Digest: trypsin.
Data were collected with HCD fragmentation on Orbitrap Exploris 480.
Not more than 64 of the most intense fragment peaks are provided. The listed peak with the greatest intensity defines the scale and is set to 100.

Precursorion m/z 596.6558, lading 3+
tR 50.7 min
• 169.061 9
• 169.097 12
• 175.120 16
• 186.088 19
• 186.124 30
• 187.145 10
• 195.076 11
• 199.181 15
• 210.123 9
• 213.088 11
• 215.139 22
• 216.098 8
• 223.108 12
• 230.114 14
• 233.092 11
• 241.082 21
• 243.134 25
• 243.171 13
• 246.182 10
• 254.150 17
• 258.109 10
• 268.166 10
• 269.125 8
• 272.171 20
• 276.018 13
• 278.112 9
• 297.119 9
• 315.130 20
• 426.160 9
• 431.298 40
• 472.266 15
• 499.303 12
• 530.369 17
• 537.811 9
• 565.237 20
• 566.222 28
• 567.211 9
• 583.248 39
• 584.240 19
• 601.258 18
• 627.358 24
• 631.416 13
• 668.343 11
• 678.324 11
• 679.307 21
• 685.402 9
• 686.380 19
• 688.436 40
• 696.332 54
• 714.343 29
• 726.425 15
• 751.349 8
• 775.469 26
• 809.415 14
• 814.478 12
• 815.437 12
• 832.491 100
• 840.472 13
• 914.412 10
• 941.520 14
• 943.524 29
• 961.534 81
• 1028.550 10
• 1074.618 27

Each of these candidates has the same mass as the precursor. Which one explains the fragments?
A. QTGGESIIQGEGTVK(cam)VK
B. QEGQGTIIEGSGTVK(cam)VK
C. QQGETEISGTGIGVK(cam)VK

Answer: B
Matched fragment ions of the b and y series: 6 for A, 14 for B and 3 for C.

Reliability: 0.90
What each peak is: 186.088 = internal GQ, 187.145 = internal TI-CO, 215.139 = internal TI, 230.114 = a2, 241.082 = b2-NH3, 243.134 = internal IE, 246.182 = y2, 258.109 = b2, 297.119 = b3-H2O, 315.130 = b3, 426.160 = b4-NH3, 431.298 = y3, 472.266 = y9-H2O^2, 530.369 = y4, 537.811 = y10^2, 583.248 = b6-H2O, 601.258 = b6, 631.416 = y5, 688.436 = y6, 696.332 = b7-H2O, 714.343 = b7, 775.469 = y7, 809.415 = b8-H2O, 814.478 = y8-H2O, 832.491 = y8, 943.524 = y9-H2O, 961.534 = y9, 1074.618 = y10